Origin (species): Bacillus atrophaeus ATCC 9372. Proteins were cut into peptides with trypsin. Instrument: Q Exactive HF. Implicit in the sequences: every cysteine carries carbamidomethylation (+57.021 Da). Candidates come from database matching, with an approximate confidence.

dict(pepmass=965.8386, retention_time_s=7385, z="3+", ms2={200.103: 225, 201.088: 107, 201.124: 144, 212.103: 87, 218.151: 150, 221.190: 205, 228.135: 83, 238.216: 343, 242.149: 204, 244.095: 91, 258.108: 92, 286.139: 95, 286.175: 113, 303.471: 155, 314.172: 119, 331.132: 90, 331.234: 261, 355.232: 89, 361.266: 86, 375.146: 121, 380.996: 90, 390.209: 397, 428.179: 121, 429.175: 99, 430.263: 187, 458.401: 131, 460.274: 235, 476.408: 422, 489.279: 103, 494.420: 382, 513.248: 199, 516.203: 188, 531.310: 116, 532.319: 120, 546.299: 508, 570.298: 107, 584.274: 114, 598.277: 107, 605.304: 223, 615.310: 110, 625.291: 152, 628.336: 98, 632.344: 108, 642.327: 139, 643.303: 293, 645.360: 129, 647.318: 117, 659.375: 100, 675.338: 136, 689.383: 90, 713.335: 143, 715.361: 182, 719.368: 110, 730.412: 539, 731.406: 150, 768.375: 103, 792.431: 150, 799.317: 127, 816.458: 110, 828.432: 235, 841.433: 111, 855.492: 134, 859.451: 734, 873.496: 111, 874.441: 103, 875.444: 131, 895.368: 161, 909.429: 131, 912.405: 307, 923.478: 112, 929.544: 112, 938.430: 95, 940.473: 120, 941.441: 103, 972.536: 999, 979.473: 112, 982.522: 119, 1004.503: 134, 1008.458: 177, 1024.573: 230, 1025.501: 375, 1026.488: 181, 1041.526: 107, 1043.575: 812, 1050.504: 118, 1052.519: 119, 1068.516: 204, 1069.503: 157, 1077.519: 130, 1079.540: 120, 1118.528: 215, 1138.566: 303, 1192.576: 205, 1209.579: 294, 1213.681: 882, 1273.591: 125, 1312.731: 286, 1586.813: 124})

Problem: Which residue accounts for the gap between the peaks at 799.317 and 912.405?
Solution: A residue mass of 113.084, that of leucine or isoleucine (L/I), matches the observed gap of 113.088.

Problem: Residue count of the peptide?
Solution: It contains 29 residues.

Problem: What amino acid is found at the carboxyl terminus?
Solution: K = lysine.

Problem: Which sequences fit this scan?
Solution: AQNDSPDALLLATGSEVGLAIEAQAELAK - 0.99

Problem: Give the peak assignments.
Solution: 200.103: b2, 201.124: y2-NH3, 218.151: y2, 242.149: int(GLA), 286.139: int(EVG), 286.175: int(LAT), 314.172: int(AIE), 331.234: y3, 355.232: int(GLAI), 429.175: b4, 460.274: y4, 516.203: b5, 531.310: y5, 659.375: y6, 730.412: y7, 799.317: b8, 841.433: y8-H2O, 859.451: y8, 895.368: b9-NH3, 912.405: b9, 972.536: y9, 1008.458: b10-NH3, 1025.501: b10, 1043.575: y10, 1138.566: b11, 1192.576: b12-NH3, 1213.681: y12, 1312.731: y13

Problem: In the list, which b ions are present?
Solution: b2, b4, b5, b8, b9, b10 and b11.

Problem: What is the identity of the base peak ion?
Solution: m/z 972.536 represents y9, namely the last 9 residues (IEAQAELAK), charge 1+.

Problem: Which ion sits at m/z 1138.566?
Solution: m/z 1138.566 corresponds to b11, i.e. the first 11 residues (AQNDSPDALLL), charge 1+.

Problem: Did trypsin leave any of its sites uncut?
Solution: No site was missed.